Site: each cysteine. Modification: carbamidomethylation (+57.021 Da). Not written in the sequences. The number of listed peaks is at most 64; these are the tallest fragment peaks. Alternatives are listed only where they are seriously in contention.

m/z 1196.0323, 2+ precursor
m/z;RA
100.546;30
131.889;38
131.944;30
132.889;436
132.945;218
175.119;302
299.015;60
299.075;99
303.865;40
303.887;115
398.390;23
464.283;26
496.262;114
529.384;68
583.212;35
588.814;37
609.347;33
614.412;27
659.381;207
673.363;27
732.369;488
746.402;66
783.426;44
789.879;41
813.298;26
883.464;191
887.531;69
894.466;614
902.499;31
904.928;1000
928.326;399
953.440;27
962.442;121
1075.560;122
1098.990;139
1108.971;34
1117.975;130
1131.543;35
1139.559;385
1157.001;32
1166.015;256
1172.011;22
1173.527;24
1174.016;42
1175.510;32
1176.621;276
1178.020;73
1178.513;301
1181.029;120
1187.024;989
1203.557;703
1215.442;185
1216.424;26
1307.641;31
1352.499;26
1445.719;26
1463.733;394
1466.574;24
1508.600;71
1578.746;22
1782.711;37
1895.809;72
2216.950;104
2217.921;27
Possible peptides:
#1 GHGSEDTEDSAEHRHHLPSHR: very strong, 99%
Modified residues: none | Chemical formula: C96H143N37O36 | Monoisotopic mass: 2390.0496 Da | Precursor error: +0.2 ppm | Explained intensity: 53% | Backbone bonds with an ion: 12 of 20 | Protein match: Sarcoplasmic reticulum histidine-rich calcium-binding protein (HRC, P23327) | Location: 136-156 | Species: Homo sapiens | Observed mass: 2390.050 Da | Order taken from the database: G1-H2, G3-E5, T7-E8, S10-E12, P18-H20
Annotated peaks:
y1	175.119
y4	496.262
b6	583.212
y5	609.347
y12²⁺	732.369
y6	746.402
y13²⁺	789.879
b8	813.298
y7	883.464
y15²⁺	904.928
b9	928.326
y16-H2O²⁺	953.440
y16²⁺	962.442
y19²⁺	1098.990
b20²⁺	1108.971
y9	1176.621
precursor-H2O²⁺	1187.024
b12	1215.442
b13	1352.499
y12-H2O	1445.719
y12	1463.733
b14	1508.600
y13	1578.746
b16	1782.711
b17	1895.809
b20	2216.950

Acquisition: The biological material was derived from Homo sapiens. Sample conditions: material: right atrium biopsy; clinical group: mitral valve regurgitation; fraction: 10. Peptides were produced with trypsin as the protease. Precursors were fragmented using HCD; instrument: Q Exactive.